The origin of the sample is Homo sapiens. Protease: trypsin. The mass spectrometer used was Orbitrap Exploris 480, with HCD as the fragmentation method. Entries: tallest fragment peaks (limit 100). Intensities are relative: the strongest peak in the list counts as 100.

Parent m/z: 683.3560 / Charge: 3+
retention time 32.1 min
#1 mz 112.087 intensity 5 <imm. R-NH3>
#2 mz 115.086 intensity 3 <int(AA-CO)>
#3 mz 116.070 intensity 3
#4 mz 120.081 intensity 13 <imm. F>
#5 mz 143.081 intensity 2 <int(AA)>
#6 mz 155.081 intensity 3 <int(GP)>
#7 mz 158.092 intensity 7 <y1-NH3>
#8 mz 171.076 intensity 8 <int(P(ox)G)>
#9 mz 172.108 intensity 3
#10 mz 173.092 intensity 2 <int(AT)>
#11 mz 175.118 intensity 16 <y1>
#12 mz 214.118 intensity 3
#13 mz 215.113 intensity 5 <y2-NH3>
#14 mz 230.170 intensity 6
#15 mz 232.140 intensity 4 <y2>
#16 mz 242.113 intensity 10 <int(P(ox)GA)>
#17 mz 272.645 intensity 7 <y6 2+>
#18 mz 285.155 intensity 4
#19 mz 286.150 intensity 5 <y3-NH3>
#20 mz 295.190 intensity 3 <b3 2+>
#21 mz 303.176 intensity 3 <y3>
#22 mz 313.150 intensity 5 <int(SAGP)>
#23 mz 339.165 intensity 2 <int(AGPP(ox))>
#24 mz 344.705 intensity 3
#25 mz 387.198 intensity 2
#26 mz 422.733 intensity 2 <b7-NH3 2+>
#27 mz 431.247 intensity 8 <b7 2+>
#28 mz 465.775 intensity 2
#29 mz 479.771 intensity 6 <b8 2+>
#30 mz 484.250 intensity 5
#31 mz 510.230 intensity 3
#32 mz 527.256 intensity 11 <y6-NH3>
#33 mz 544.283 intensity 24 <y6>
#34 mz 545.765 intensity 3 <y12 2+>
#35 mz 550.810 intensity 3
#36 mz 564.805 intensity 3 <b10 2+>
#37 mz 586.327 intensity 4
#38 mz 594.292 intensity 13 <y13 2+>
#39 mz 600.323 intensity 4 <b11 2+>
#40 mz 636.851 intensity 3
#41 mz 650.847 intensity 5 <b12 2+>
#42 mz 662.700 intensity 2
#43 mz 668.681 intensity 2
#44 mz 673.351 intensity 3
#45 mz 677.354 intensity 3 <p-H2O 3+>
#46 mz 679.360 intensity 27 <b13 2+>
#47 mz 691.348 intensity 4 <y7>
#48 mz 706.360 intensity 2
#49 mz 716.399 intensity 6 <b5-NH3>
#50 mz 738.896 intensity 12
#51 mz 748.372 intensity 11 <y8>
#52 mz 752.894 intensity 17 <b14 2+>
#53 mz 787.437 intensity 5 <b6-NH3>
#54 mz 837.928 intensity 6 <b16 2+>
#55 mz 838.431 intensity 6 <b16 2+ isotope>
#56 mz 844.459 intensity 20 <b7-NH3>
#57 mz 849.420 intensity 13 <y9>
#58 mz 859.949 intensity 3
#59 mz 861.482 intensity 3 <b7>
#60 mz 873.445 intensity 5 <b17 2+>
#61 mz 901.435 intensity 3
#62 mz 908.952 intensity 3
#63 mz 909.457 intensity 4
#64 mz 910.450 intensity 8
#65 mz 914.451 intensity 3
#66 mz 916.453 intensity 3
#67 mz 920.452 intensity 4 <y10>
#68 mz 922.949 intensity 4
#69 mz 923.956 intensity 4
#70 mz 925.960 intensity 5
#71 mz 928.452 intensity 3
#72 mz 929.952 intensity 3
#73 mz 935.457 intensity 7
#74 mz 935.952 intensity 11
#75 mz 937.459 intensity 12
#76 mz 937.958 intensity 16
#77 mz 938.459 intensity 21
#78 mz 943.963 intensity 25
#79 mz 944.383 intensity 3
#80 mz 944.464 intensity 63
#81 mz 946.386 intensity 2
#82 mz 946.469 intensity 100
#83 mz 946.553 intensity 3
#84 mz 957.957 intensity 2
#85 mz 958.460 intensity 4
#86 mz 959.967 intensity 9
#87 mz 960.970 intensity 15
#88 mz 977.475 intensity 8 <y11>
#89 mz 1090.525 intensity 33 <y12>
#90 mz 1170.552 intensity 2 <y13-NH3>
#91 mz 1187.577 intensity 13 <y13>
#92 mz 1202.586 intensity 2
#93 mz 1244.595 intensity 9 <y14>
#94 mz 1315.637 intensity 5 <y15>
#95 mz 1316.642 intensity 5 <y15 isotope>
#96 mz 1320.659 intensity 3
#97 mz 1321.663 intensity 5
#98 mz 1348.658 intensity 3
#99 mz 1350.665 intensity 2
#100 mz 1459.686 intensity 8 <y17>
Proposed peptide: (tmtpro)-GARGSAGPP(ox)GATGFP(ox)GAAGR
Confidence: 0.75
Neutral mass: 2047.046 Da